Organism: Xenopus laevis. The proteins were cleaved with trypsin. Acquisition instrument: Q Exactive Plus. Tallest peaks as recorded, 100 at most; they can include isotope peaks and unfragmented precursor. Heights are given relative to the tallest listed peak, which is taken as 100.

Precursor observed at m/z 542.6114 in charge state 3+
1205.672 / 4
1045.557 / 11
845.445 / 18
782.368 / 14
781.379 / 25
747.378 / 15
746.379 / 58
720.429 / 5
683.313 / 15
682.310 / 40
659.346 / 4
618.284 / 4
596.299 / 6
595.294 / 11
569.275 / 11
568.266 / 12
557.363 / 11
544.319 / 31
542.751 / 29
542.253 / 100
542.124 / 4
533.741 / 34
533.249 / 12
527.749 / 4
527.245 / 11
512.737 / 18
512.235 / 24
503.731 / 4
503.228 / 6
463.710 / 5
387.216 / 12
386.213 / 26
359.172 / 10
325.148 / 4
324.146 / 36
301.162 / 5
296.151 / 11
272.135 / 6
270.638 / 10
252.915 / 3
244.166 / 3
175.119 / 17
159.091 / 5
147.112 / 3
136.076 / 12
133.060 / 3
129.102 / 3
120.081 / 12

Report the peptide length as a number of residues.
It contains 14 residues.

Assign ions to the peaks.
147.112 y1, 244.166 y2, 544.319 y5, 659.346 y6, 746.379 y7, 845.445 y8, 324.146 b2, 568.266 b4, 682.310 b5, 781.379 b6, 129.102 y1-H2O, 533.249 b9-NH3^2+, 296.151 a2, 301.162 int(SGR), 359.172 int(PFN), 120.081 F immonium, 159.091 W immonium, 325.148 b2 M+1, 683.313 b5 M+1, 747.378 y7 M+1

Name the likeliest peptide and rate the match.
HWPFNVVSDSGRPK, probability 0.99

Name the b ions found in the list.
b2, b4, b5 and b6.

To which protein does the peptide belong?
Heat shock 70 kDa protein (hspa1l.S, Q8AVE2), residues 89 to 102.